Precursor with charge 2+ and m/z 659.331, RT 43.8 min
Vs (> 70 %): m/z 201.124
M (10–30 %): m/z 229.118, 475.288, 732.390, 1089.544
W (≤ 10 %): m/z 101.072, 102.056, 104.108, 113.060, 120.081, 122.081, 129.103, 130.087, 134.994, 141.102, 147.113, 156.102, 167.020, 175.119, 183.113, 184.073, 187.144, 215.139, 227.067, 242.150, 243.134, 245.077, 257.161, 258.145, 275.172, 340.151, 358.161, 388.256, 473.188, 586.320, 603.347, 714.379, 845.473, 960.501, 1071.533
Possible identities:
1. DIEDLEQSLQK: secure, 99%
Mods: none | Elemental formula: C55H92N14O23 | Intensity explained: 85% | Bond coverage: 9 of 10 | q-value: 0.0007 | Measured neutral mass: 1316.647 Da
Annotated peaks:
| m/z | ion |
|---|---|
| 101.072 | imm(Q) |
| 102.056 | imm(E) |
| 129.103 | y1-H2O |
| 130.087 | y1-NH3 |
| 147.113 | y1 |
| 201.124 | a2 |
| 215.139 | internal IE-CO |
| 227.067 | internal ED-H2O |
| 229.118 | b2 |
| 242.150 | internal LQ |
| 243.134 | internal IE |
| 245.077 | internal ED |
| 257.161 | y2-H2O |
| 258.145 | y2-NH3 |
| 275.172 | y2 |
| 340.151 | b3-H2O |
| 358.161 | b3 |
| 388.256 | y3 |
| 473.188 | b4 |
| 475.288 | y4 |
| 586.320 | y5-NH3 |
| 603.347 | y5 |
| 714.379 | y6-H2O |
| 732.390 | y6 |
| 845.473 | y7 |
| 960.501 | y8 |
| 1071.533 | y9-H2O |
| 1089.544 | y9 |

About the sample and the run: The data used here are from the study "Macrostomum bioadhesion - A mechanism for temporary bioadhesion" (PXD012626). The biological source of the sample is Macrostomum lignano. Sample conditions: strain: DV1. Digestion was done with trypsin. Instrument and fragmentation method: Q Exactive, HCD.